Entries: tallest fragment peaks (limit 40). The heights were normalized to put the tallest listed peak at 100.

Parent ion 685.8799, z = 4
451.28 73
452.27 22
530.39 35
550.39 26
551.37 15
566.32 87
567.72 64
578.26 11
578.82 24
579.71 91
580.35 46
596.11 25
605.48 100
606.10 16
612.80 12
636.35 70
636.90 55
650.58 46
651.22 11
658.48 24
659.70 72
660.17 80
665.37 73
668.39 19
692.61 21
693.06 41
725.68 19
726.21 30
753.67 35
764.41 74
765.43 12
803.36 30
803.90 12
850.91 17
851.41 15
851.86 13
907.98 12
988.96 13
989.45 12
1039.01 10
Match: [+304.2071]-NPGYTFLTHIDHLYVVDK[+304.2071] (fairly high, 90%)
Theoretical neutral mass: 2739.4881 Da
Error: +0.9 ppm
Matched intensity: 39%
Bonds covered: 7 of 17
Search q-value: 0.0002
Protein match: Nickel ABC transporter, periplasmic nickel-binding protein nikA2 (KY5_0784c, A0A291Q2H3)
Position in protein: 483-500
Observed mass: 2739.490 Da
Order not fixed by the main ion series: N1-H9, I10-H12
What each peak is:
* 451.28 = y1+
* 452.27 = y1+ M+1
* 566.32 = y2+
* 567.72 = b12+++
* 605.48 = b13+++
* 665.37 = y3+
* 668.39 = b9++
* 764.41 = y4+
* 765.43 = y4+ M+1
* 850.91 = b12++
* 988.96 = b14++
* 1039.01 = b15++

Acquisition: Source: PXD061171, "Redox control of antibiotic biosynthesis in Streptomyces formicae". The biological source of the sample is Streptomyces formicae. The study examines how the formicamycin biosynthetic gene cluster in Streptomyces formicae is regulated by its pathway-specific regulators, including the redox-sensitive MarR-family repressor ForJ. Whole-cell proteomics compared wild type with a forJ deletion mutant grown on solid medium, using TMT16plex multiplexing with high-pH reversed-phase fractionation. Peptides were produced with trypsin as the protease. Mass spectrometer Orbitrap Eclipse, fragmentation CID. Low-resolution MS/MS; allow 0.5 m/z on fragment masses.